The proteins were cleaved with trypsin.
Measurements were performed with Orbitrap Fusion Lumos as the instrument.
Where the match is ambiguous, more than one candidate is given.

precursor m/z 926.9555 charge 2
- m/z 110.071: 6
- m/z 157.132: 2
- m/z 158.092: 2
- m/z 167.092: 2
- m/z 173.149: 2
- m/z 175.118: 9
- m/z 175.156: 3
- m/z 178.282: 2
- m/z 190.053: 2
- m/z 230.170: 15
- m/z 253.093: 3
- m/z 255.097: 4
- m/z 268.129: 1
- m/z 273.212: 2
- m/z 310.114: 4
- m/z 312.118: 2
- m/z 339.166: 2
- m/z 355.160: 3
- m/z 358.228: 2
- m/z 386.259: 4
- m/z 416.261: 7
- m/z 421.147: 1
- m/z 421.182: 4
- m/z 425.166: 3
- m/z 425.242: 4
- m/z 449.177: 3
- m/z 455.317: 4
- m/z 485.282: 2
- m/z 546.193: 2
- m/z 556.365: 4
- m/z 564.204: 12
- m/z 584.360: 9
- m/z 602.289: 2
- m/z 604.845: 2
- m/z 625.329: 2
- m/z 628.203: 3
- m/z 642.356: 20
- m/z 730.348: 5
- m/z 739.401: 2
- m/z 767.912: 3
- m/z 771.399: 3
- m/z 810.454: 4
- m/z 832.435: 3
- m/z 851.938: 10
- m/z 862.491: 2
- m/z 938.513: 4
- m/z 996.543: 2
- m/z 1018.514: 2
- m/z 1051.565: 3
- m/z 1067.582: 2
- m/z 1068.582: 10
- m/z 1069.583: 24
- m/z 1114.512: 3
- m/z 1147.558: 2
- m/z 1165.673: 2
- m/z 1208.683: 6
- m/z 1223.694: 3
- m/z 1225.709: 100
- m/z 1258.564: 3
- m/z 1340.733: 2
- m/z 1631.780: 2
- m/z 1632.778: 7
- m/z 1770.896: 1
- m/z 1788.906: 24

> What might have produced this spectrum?
[Acetyl]-M[Oxidation]EGHDPK[TMT6plex]EPEQLR (0.99)

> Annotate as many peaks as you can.
mz,ion
110.07,imm. H
158.09,y1-NH3
175.12,y1
190.05,b1
230.17,intact tag
253.09,internal-HD
255.10,b2-CH4SO
310.11,internal-GHD
312.12,b3-CH4SO
355.16,internal-PEQ
416.26,y3
449.18,b4-CH4SO
455.32,internal-PK[TMT6plex]
564.20,b5-CH4SO
584.36,internal-PK[TMT6plex]E
604.85,y8-NH3++
625.33,y5-NH3
628.20,b5
642.36,y5
739.40,y10++
767.91,y11++
771.40,y6
810.45,internal-PK[TMT6plex]EPE
832.44,y12++
938.51,internal-PK[TMT6plex]EPEQ
1018.51,b7-CH4SO
1147.56,b8-CH4SO
1208.68,y8-NH3
1225.71,y8
1340.73,y9